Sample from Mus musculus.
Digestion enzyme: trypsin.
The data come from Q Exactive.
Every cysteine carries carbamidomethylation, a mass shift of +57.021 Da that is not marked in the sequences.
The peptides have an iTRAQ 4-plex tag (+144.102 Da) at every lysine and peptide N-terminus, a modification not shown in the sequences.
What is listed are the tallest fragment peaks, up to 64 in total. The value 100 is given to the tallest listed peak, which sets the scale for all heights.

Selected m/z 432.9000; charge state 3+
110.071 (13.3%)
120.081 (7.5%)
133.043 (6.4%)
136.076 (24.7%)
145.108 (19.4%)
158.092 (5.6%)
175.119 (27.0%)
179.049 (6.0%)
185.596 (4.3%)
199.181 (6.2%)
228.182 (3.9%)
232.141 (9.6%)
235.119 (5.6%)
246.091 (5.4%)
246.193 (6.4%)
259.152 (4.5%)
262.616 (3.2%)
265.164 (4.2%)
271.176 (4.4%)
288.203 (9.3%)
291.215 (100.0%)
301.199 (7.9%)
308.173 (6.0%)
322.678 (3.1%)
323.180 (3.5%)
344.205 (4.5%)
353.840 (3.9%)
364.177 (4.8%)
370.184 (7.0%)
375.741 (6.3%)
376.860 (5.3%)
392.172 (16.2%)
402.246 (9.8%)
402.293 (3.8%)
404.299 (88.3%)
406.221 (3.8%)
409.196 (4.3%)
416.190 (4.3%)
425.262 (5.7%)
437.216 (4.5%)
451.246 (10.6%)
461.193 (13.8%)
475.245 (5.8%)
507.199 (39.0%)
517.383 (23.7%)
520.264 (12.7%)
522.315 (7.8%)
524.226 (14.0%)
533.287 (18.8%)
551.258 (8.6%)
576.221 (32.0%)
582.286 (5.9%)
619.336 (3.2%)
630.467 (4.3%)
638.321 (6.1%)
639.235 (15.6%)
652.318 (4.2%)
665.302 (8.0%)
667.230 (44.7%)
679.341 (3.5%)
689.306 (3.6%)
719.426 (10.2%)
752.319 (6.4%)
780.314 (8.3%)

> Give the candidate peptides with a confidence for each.
  SCN[Deamidated]CLLLK, probability 0.99

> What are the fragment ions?
y_1 +K = 291.215; y_2 +L = 404.299; y_3 +L = 517.383; y_4 +L = 630.467; y_7++ +CN[Deamidated]C = 533.287; b_1 +S = 232.141; b_2 +C = 392.172; b_3 +N[Deamidated] = 507.199; b_4 +C = 667.230; b_5 +L = 780.314; a_2 = 364.177; a_4 = 639.235; a_5 = 752.319; imm C(cam) = 133.043; cleaved tag = 145.108

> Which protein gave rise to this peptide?
Alpha-enolase (Eno1, P17182), residues 336 to 343.

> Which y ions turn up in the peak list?
y1, y2, y3, y4 and y7.

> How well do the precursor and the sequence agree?
Calculated m/z 432.9013 implies an error of -3.0 ppm.

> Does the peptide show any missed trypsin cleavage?
No, none.